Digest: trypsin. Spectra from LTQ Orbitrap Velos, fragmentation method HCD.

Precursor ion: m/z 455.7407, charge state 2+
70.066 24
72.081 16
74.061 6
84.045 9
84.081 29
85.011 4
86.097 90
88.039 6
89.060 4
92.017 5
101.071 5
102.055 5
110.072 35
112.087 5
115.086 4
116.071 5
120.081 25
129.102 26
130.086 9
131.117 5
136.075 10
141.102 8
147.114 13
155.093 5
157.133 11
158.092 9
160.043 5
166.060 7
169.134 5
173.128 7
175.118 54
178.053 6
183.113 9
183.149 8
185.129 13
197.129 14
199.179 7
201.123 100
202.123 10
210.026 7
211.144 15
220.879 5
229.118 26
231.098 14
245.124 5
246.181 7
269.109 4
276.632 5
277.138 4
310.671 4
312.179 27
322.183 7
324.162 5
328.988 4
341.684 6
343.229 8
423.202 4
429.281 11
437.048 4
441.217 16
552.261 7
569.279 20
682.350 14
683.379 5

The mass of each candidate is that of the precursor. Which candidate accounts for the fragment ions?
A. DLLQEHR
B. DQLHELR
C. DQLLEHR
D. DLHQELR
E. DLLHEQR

Final answer: A, DLLQEHR. Ion types: b and y; matched: 7 for A, 1 for B, 3 for C, 4 for D and 5 for E.

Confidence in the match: 98%
Peak annotations:
ion	m/z
immonium E-H2O	84.045
immonium L/I	86.097
a1	88.039
immonium Q	101.071
immonium E	102.055
immonium H	110.072
immonium R-NH3	112.087
y1-NH3	158.092
y1	175.118
a2	201.123
b2	229.118
y4-NH3²⁺	276.632
y2	312.179
y5²⁺	341.684
y3-H2O	423.202
y3	441.217
y4-NH3	552.261
y4	569.279
y5	682.350